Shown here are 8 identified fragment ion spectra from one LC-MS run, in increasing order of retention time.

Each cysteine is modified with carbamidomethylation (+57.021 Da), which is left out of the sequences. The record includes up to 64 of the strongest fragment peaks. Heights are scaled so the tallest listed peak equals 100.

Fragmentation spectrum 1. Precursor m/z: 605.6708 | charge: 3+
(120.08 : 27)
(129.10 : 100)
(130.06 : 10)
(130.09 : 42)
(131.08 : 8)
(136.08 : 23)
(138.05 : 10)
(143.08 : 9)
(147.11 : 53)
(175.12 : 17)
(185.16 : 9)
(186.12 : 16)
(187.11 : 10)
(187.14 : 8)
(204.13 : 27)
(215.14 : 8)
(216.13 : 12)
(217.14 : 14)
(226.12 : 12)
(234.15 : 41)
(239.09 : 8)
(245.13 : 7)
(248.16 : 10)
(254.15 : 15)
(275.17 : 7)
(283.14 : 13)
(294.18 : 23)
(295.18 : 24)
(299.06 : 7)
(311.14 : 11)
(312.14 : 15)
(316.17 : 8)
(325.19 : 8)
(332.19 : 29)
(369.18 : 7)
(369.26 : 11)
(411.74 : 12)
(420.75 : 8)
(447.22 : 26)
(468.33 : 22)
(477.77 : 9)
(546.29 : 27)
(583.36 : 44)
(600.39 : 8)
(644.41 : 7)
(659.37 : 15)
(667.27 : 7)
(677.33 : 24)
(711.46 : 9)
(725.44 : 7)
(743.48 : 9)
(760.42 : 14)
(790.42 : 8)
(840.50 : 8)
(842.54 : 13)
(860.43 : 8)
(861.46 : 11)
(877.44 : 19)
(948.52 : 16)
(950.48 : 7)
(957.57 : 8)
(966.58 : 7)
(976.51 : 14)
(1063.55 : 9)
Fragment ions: 147.11 [y1], 204.13 [y2], 275.17 [y3], 332.19 [y4], 447.22 [y5], 546.29 [y6], 659.37 [y7], 760.42 [y8], 861.46 [y9], 468.33 [b4], 583.36 [b5], 711.46 [b6], 840.50 [b7], 420.75 [b7(2+)], 477.77 [b8(2+)], 129.10 [y1-H2O], 130.09 [y1-NH3], 186.12 [y2-H2O], 187.11 [y2-NH3], 120.08 [b2-NH3(2+)], 411.74 [b7-H2O(2+)]
Candidate: RVVIDKENTTIVDGAGK
Est. probability: 99%
Backbone bonds with an ion: 13 of 16
Precursor neutral mass: 1813.991 Da
Residues the ladder does not order: R1-I4

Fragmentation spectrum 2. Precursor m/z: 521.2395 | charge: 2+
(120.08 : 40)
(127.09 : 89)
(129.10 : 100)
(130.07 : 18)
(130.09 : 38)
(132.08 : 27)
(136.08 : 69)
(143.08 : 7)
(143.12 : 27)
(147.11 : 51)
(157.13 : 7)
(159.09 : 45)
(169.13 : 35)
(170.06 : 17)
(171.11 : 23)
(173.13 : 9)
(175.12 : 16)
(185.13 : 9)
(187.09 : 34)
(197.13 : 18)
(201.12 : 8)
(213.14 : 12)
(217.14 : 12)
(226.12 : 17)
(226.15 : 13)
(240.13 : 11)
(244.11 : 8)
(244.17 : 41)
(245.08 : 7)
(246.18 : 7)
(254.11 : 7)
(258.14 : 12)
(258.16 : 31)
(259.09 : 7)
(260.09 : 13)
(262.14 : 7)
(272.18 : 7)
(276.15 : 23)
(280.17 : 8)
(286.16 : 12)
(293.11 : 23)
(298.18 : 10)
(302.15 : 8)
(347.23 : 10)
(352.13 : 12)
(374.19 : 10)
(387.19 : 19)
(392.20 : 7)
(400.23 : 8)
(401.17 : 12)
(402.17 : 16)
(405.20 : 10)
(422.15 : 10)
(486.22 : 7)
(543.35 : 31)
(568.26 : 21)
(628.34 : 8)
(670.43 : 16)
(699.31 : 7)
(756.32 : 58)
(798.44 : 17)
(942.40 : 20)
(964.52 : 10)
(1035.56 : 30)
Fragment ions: 147.11 [y1], 276.15 [y2], 405.20 [y3], 568.26 [y4], 699.31 [y5], 756.32 [y6], 942.40 [y7], 286.16 [b2], 129.10 [y1-H2O], 130.09 [y1-NH3], 258.14 [y2-H2O], 387.19 [y3-H2O], 258.16 [a2], 352.13 [internal GMY], 422.15 [internal YEE], 136.08 [imm. Y], 159.09 [imm. W]
Candidate: VWGMYEEK
Est. probability: 99%
Backbone bonds with an ion: 7 of 7
Precursor neutral mass: 1040.464 Da
Residues the ladder does not order: none

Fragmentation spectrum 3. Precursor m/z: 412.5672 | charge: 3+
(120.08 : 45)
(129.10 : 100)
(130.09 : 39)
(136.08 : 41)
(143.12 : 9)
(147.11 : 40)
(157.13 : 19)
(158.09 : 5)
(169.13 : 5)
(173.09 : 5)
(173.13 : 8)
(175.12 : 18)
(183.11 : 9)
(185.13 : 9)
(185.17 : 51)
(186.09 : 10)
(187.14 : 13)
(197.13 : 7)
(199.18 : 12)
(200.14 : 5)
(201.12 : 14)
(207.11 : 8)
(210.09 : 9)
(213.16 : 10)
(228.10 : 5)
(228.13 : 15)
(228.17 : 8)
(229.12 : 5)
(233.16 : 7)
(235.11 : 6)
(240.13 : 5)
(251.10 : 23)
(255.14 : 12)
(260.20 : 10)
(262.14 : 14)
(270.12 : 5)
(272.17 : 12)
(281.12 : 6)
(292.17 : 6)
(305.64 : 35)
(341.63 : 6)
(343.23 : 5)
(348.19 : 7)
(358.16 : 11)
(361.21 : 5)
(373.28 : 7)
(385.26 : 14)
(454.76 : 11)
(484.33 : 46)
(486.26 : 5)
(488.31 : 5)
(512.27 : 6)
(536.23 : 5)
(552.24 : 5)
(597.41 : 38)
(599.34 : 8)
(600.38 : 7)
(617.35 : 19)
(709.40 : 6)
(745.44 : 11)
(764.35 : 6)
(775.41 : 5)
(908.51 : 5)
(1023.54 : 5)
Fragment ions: 147.11 [y1], 260.20 [y2], 373.28 [y3], 187.14 [y3(2+)], 488.31 [y4], 617.35 [y5], 745.44 [y6], 908.51 [y7], 454.76 [y7(2+)], 1023.54 [y8], 512.27 [y8(2+)], 213.16 [b2], 129.10 [y1-H2O], 130.09 [y1-NH3], 599.34 [y5-H2O], 185.17 [a2], 358.16 [internal EDL], 486.26 [internal KEDL], 536.23 [internal DYKE], 136.08 [imm. Y]
Candidate: VIDYKEDLIK
Est. probability: 99%
Backbone bonds with an ion: 8 of 9
Precursor neutral mass: 1234.680 Da
Residues the ladder does not order: V1-I2

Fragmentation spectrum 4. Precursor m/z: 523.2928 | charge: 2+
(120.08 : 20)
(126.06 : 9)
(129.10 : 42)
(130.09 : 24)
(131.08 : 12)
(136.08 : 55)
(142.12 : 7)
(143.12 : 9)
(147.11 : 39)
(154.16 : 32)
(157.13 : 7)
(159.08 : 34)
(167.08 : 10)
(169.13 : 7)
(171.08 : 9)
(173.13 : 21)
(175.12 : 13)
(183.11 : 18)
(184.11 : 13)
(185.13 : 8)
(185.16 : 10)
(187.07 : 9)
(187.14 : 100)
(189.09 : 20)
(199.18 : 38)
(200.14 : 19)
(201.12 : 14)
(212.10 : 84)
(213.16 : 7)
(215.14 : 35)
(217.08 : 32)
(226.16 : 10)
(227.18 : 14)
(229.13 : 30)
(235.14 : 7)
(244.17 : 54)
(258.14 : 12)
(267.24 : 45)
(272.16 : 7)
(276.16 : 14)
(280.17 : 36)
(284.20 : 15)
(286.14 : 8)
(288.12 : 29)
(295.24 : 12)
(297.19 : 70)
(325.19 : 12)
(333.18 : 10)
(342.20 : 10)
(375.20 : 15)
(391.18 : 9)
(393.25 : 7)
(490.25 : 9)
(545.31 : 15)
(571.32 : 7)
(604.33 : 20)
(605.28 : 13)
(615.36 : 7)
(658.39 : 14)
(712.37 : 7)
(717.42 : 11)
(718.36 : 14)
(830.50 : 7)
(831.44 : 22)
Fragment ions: 147.11 [y1], 276.16 [y2], 391.18 [y3], 490.25 [y4], 605.28 [y5], 718.36 [y6], 831.44 [y7], 215.14 [b2], 129.10 [y1-H2O], 130.09 [y1-NH3], 258.14 [y2-H2O], 187.14 [a2], 342.20 [internal IID]
Candidate: TIIIDVDEK
Est. probability: 99%
Backbone bonds with an ion: 7 of 8
Precursor neutral mass: 1044.571 Da
Residues the ladder does not order: T1-I2

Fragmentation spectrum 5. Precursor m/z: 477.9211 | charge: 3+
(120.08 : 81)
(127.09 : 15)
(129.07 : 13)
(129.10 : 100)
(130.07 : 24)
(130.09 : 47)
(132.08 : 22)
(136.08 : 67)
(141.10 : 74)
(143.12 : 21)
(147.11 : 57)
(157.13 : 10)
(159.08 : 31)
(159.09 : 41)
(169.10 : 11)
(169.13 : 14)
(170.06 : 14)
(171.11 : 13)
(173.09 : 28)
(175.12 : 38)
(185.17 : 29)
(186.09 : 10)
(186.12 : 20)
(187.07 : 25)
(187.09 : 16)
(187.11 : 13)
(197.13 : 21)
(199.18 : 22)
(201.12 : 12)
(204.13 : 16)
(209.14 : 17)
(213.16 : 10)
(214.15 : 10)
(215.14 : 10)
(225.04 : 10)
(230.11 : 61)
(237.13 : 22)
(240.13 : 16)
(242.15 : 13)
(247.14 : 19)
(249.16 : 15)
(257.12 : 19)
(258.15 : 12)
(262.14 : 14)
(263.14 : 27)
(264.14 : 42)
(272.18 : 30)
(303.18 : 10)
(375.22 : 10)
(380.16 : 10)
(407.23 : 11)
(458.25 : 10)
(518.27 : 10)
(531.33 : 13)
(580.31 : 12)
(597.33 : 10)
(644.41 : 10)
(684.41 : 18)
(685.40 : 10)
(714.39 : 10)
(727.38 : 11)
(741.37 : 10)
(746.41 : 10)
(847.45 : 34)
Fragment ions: 147.11 [y1], 262.14 [y2], 375.22 [y3], 746.41 [y6], 847.45 [y7], 129.10 [y1-H2O], 130.09 [y1-NH3], 272.18 [a2], 159.09 [imm. W]
Candidate: LWDAVTNEKLDK
Est. probability: 90%
Backbone bonds with an ion: 5 of 11
Precursor neutral mass: 1430.741 Da
Residues the ladder does not order: L1-V5, N7-K9

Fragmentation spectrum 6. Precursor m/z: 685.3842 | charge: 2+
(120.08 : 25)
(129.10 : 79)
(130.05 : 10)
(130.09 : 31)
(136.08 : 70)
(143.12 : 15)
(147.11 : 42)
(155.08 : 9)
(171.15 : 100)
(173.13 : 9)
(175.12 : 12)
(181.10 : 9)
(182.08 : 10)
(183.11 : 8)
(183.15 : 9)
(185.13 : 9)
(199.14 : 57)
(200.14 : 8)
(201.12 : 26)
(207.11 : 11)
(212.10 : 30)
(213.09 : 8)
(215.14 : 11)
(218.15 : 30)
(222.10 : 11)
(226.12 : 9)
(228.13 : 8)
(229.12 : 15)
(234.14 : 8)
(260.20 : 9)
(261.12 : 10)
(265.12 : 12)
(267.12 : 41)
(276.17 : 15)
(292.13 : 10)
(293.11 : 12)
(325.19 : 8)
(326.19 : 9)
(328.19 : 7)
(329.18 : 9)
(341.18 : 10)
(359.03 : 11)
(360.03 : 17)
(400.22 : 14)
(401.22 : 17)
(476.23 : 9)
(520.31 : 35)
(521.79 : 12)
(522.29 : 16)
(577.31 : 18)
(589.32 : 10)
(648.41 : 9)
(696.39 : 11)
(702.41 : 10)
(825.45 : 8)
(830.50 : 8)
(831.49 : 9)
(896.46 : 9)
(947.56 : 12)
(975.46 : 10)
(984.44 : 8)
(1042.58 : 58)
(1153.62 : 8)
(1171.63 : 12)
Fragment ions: 147.11 [y1], 218.15 [y2], 476.23 [y4], 589.32 [y5], 702.41 [y6], 830.50 [y7], 1042.58 [y9], 521.79 [y9(2+)], 1171.63 [y10], 199.14 [b2], 328.19 [b3], 129.10 [y1-H2O], 130.09 [y1-NH3], 200.14 [y2-H2O], 201.12 [y2-NH3], 329.18 [y3-H2O], 1153.62 [y10-H2O], 577.31 [y10-H2O(2+)], 171.15 [a2], 341.18 [internal PDK], 696.39 [internal PDKLLE], 522.29 [y9(2+)+i]
Candidate: VVEPDKLLEEAK
Est. probability: 99%
Backbone bonds with an ion: 8 of 11
Precursor neutral mass: 1368.754 Da
Residues the ladder does not order: P4-D5

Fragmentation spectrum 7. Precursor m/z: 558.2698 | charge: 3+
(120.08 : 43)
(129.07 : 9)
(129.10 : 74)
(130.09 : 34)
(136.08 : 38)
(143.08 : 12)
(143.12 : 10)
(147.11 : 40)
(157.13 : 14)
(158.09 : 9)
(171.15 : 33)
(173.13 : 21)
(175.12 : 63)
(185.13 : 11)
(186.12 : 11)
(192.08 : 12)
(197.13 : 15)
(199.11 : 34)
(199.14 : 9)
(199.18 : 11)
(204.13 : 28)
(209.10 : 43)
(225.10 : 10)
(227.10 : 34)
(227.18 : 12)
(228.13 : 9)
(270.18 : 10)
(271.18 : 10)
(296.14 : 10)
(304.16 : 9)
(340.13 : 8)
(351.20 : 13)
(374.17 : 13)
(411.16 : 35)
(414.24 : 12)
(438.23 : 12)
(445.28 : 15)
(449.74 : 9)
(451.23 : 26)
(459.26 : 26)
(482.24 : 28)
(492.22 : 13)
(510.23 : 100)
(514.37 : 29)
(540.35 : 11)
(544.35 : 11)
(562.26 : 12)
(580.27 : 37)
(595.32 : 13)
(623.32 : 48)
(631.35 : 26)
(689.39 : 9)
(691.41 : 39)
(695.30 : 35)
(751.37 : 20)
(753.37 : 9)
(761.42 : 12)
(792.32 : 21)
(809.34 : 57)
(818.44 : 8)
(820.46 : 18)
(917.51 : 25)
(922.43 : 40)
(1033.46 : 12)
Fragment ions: 175.12 [y1], 304.16 [y2], 451.23 [y3], 580.27 [y4], 695.30 [y5], 809.34 [y6], 922.43 [y7], 209.10 [b2], 296.14 [b3], 411.16 [b4], 510.23 [b5], 623.32 [b6], 751.37 [b7], 158.09 [y1-NH3], 562.26 [y4-H2O], 792.32 [y6-NH3], 1033.46 [y8-NH3], 492.22 [b5-H2O], 482.24 [a5], 595.32 [a6], 225.10 [internal HS], 228.13 [internal IN], 340.13 [internal HSD], 120.08 [imm. F]
Candidate: AHSDVIQINDEFER
Est. probability: 99%
Backbone bonds with an ion: 12 of 13
Precursor neutral mass: 1671.788 Da
Residues the ladder does not order: A1-H2

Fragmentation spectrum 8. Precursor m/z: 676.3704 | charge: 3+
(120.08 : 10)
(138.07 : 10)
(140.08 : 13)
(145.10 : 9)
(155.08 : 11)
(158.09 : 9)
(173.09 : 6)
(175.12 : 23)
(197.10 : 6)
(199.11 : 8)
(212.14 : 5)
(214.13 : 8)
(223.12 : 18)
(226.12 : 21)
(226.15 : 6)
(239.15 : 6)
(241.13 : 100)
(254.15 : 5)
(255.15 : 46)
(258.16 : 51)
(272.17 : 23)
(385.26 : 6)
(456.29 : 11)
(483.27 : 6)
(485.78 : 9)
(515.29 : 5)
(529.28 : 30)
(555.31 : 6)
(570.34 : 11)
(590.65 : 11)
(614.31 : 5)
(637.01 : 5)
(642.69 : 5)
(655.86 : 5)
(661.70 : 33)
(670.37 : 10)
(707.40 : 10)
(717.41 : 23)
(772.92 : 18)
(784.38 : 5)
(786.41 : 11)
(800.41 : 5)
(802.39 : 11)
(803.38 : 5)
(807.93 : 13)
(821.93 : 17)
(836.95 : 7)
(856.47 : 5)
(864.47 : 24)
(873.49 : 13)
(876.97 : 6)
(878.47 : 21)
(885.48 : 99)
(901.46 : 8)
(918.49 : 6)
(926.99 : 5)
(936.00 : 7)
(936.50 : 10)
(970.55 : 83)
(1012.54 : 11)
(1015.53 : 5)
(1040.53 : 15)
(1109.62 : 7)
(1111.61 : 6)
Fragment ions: 175.12 [y1], 272.17 [y2], 385.26 [y3], 456.29 [y4], 570.34 [y5], 717.41 [y6], 970.55 [y9], 485.78 [y9(2+)], 707.40 [y13(2+)], 772.92 [y14(2+)], 836.95 [y15(2+)], 885.48 [y16(2+)], 590.65 [y16(3+)], 642.69 [y17(3+)], 258.16 [b2], 483.27 [b4], 614.31 [b5], 802.39 [b7], 901.46 [b8], 529.28 [b9(2+)], 655.86 [b12(2+)], 786.41 [b14(2+)], 821.93 [b15(2+)], 878.47 [b16(2+)], 926.99 [b17(2+)], 158.09 [y1-NH3], 255.15 [y2-NH3], 856.47 [y8-NH3], 1109.62 [y10-NH3], 555.31 [y10-NH3(2+)], 876.97 [y16-NH3(2+)], 241.13 [b2-NH3], 784.38 [b7-H2O], 1040.53 [b9-NH3], 918.49 [b17-NH3(2+)], 670.37 [precursor-H2O(3+)], 155.08 [internal PG], 226.12 [internal PQ], 254.15 [internal PGV], 120.08 [imm. F]
Candidate: TRPQMSTVRPGVFNALPR
Est. probability: 99%
Backbone bonds with an ion: 14 of 17
Precursor neutral mass: 2026.089 Da
Residues the ladder does not order: S6-T7, P10-V12

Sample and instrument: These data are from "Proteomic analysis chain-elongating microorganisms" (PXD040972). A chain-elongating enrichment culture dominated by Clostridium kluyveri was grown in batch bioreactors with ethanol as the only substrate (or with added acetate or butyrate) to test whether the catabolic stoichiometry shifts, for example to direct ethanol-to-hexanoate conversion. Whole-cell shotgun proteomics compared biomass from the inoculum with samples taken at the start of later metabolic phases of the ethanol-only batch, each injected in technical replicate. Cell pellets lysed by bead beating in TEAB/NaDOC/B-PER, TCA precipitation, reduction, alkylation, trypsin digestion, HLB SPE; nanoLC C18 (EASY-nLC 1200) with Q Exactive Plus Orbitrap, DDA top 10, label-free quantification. Recorded for this sample: organism: Clostridium kluyveri-dominated enrichment culture; material: cell pellet; medium: mineral medium. Peptides were produced with trypsin as the protease. Fragmentation used: HCD.